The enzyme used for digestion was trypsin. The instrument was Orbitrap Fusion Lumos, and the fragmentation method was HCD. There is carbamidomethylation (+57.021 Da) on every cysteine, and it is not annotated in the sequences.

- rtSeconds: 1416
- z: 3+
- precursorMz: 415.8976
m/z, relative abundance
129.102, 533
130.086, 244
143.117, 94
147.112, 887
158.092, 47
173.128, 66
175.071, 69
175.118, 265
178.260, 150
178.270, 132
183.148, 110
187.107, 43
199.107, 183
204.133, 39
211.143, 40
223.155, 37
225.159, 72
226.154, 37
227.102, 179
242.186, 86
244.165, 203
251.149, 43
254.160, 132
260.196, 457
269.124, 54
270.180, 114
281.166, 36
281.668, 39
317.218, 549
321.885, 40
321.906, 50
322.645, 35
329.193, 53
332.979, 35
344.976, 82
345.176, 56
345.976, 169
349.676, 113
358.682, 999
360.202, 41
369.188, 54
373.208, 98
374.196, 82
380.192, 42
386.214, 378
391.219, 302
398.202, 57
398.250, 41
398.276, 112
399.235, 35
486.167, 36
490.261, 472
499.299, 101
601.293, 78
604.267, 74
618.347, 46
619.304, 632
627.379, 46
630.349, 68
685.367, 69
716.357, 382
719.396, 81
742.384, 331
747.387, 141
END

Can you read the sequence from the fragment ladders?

Neutral precursor mass: 1244.671 Da, from m/z 415.8976 at charge 3+.

y ladder, starting at 19.018 for water plus a proton, read from the C-terminus:
y1 175.118: +156.100 = R
y3 329.193: +154.075 = perhaps G + P (order unknown)
y4 386.214: +57.021 = G
y5 499.299: +113.085 = L/I
y? 685.367: +186.068 = perhaps W, or A + D, or E + G (order unknown)
y? 742.384: +57.017 = G
Going from the last y ion to the whole peptide (MH+): 503.29 = a stretch of undetermined residues

b series, N-terminal residue first, counted from a proton (1.007):
b2 254.160: +253.153 = perhaps P + R (order unknown)
b3 391.219: +137.059 = H
b? 618.347: +227.128 = perhaps A + R, or L/I + N, or Q + V (order unknown)
b? 747.387: +129.040 = E

From b 391.219, y 742.384 and the neutral mass: 113.08 = L/I
From b 618.347, y 685.367 and the neutral mass: 57.03 = G

Partial sequence: (253.153 Da)HLGGELG(154.075 Da)R. Read L as L or I.

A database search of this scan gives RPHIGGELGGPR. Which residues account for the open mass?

RP weighs 253.154, for the gap of 253.153.
GP weighs 154.074, for the gap of 154.075.
Calculated mass 1244.674 Da; observed 1244.671 Da.

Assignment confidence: very strong
What each peak is:
- 175.118: y1+
- 329.193: y3+
- 386.214: y4+
- 499.299: y5+
- 685.367: y7+
- 742.384: y8+
- 254.160: b2+
- 391.219: b3+
- 281.166: b5++
- 618.347: b6+
- 747.387: b7+
- 374.196: b7++
- 158.092: y1-NH3+
- 369.188: y4-NH3+
- 373.208: b3-H2O+
- 187.107: b3-H2O++
- 719.396: a7+